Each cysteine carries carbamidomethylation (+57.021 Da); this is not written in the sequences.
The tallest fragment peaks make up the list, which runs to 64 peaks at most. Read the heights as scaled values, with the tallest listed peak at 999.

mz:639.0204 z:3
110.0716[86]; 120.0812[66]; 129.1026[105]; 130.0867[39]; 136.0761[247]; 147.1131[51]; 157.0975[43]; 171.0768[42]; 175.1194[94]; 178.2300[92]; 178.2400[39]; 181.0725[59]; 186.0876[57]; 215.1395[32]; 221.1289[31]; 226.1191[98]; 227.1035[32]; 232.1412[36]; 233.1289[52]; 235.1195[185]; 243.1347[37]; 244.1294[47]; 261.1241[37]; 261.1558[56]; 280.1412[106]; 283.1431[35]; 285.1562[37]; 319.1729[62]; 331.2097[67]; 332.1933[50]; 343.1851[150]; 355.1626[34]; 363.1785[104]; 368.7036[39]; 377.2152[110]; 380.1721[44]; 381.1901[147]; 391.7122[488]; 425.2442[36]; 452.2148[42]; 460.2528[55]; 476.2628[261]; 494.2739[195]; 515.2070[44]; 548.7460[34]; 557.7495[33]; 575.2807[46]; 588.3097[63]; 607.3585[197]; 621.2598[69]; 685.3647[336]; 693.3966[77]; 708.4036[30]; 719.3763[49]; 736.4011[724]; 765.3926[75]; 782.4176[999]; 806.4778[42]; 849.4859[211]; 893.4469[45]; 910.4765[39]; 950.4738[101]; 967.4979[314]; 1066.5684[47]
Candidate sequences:
  [Carbamyl]-HVTIIELVGQPPQEVGR: 90%
PTMs: carbamylation on the N-terminus | Formula: C84H139N25O26 | Calculated monoisotopic mass: 1914.0323 Da | Share of listed intensity explained: 77% | Bond coverage: 16 of 16 | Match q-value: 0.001 | Protein's organism: Homo sapiens | Neutral mass: 1914.039 Da | Order not shown by the fragments: none
Interpreted peaks:
110.0716[86] = imm H; 120.0812[66] = n/a; 129.1026[105] = internal VG-28; 130.0867[39] = n/a; 136.0761[247] = n/a; 147.1131[51] = n/a; 157.0975[43] = internal VG; 171.0768[42] = n/a; 175.1194[94] = y1; 178.2300[92] = n/a; 178.2400[39] = n/a; 181.0725[59] = b1; 186.0876[57] = internal GQ; 215.1395[32] = internal TI; 221.1289[31] = n/a; 226.1191[98] = internal QP; 227.1035[32] = n/a; 232.1412[36] = y2; 233.1289[52] = n/a; 235.1195[185] = n/a; 243.1347[37] = internal IE; 244.1294[47] = n/a; 261.1241[37] = n/a; 261.1558[56] = n/a; 280.1412[106] = b2; 283.1431[35] = internal GQP; 285.1562[37] = internal VGQ; 319.1729[62] = n/a; 331.2097[67] = y3; 332.1933[50] = n/a; 343.1851[150] = y6^2; 355.1626[34] = internal PQE; 363.1785[104] = b3-18; 368.7036[39] = b6^2; 377.2152[110] = n/a; 380.1721[44] = n/a; 381.1901[147] = b3; 391.7122[488] = y7^2; 425.2442[36] = b7^2; 452.2148[42] = internal PPQE; 460.2528[55] = y4; 476.2628[261] = b4-18; 494.2739[195] = b4; 515.2070[44] = n/a; 548.7460[34] = n/a; 557.7495[33] = n/a; 575.2807[46] = n/a; 588.3097[63] = y5; 607.3585[197] = b5; 621.2598[69] = n/a; 685.3647[336] = y6; 693.3966[77] = n/a; 708.4036[30] = a6; 719.3763[49] = n/a; 736.4011[724] = b6; 765.3926[75] = y7-17; 782.4176[999] = y7; 806.4778[42] = n/a; 849.4859[211] = b7; 893.4469[45] = y8-17; 910.4765[39] = y8; 950.4738[101] = y9-17; 967.4979[314] = y9; 1066.5684[47] = y10

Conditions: The sample was obtained from Homo sapiens. The sample: material: annulus fibrosus; clinical group: adolescent idiopathic scoliosis (young, non-degenerated); treatment: ex vivo explant culture with heavy arginine and lysine in hypoxia (1% oxygen); time: 7 days; medium: arginine- and lysine-free alpha-MEM with 10% dialysed FBS, Arg6 and Lys4. The proteins underwent trypsin digestion. Instrument: Orbitrap Fusion Lumos; fragmentation: HCD.